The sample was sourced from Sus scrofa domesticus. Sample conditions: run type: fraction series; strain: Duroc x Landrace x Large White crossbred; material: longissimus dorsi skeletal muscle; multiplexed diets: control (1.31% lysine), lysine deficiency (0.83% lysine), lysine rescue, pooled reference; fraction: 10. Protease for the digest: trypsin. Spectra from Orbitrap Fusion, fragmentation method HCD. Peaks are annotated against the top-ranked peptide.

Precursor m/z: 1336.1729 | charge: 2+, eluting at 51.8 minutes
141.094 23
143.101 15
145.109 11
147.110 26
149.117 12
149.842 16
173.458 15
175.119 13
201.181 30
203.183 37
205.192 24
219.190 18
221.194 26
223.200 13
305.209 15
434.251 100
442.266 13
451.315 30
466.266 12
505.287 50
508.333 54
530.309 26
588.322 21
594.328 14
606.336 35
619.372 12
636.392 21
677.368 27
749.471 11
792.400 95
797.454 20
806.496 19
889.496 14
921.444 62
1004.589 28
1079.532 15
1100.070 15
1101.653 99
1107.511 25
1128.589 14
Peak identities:
y1 +K[iTRAQ8plex]: 451.315
y2 +G: 508.333
y3 +Q: 636.392
y4 +L: 749.471
y5 +G: 806.496
y7 +PT: 1004.589
y8 +P: 1101.653
b1 +[iTRAQ8plex]-E: 434.251
b2 +A: 505.287
b3 +T: 606.336
b4 +A: 677.368
b5 +D: 792.400
b6 +E: 921.444
b7 +W: 1107.511
y3-NH3: 619.372
b3-H2O: 588.322
tag ion: 305.209
Match: [iTRAQ8plex]-EATADEWTTC[Carbamidomethyl]TPPTGLQGK[iTRAQ8plex]
Confidence in the match: almost certain
Mods: an iTRAQ 8-plex tag on the N-terminus, carbamidomethylation on C10 and an iTRAQ 8-plex tag on K19
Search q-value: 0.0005
Residues the ladder does not order: T8-T11, P13-T14